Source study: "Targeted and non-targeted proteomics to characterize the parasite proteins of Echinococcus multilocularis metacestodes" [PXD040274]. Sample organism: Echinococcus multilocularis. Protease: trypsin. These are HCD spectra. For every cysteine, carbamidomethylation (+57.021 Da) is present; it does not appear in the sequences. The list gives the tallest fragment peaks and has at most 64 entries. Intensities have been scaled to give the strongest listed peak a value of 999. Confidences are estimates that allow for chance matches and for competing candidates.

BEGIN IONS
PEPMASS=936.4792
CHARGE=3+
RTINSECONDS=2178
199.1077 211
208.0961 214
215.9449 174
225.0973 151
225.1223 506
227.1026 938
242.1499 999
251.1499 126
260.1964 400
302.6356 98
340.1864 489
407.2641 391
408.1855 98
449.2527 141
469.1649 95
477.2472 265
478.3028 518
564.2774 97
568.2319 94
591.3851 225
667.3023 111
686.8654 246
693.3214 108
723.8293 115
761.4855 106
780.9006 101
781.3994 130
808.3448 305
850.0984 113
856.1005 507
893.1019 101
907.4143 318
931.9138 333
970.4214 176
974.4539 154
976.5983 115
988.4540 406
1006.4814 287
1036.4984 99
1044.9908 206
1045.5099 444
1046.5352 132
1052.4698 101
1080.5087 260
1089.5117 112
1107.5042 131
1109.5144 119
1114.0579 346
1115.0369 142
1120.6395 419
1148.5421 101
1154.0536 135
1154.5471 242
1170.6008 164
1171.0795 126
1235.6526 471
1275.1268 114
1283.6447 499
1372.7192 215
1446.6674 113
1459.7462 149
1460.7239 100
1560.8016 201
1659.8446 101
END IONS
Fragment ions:
mz,ion
260.1964,y2+
407.2641,y3+
478.3028,y4+
591.3851,y5+
761.4855,y7+
976.5983,y9+
1120.6395,y11+
1235.6526,y12+
1372.7192,y13+
686.8654,y13++
1459.7462,y14+
1560.8016,y15+
780.9006,y15++
1659.8446,y16+
1045.5099,y20++
1114.0579,y21++
1170.6008,y22++
1283.6447,y24++
856.1005,y24+++
242.1499,b2+
1148.5421,b10+
1052.4698,b20++
1036.4984,y20-H2O++
1275.1268,y24-NH3++
225.1223,b2-NH3+
907.4143,b17-H2O++
199.1077,int. PE-CO
225.0973,int. HS
227.1026,int. PE
251.1499,int. IH
340.1864,int. PEI
469.1649,int. HSED
477.2472,int. PEIH
564.2774,int. PEIHS
693.3214,int. PEIHSE
781.3994,y15++ isotope
Proposed sequence: LQPEIHSEDVVTSHDGSTNGLIAFIK
Probability correct: 0.99
Modified residues: none | Elemental formula: C123H195N33O42 | Calculated monoisotopic mass: 2806.4137 Da | Intensity explained: 69% | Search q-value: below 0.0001 | Measured neutral mass: 2806.416 Da